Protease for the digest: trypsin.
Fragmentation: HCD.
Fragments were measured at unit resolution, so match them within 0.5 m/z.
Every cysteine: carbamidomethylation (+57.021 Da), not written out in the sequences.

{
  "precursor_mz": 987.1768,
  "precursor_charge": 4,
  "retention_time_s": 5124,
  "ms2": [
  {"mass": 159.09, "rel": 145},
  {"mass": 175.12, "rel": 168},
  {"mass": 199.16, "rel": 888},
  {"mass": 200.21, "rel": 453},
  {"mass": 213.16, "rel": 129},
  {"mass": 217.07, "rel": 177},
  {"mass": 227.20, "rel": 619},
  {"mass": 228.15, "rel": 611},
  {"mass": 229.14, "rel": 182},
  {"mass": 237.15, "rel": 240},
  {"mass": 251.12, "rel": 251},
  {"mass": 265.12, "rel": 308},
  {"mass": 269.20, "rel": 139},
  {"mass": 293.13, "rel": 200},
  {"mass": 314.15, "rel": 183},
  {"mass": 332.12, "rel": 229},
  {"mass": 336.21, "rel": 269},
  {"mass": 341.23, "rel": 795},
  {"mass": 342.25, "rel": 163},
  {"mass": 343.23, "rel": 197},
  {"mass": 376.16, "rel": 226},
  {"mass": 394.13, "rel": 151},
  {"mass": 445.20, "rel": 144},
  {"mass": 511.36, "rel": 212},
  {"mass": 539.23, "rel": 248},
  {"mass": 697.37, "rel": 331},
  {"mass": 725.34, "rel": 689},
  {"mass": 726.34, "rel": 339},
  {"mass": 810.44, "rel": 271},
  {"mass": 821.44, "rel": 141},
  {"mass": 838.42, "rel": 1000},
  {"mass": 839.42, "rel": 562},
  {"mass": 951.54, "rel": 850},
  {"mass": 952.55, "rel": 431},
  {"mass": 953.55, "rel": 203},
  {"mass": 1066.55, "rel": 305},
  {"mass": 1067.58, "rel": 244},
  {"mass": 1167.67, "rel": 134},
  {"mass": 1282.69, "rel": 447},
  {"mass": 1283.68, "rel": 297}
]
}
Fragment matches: nothing assigned
Top candidate: none found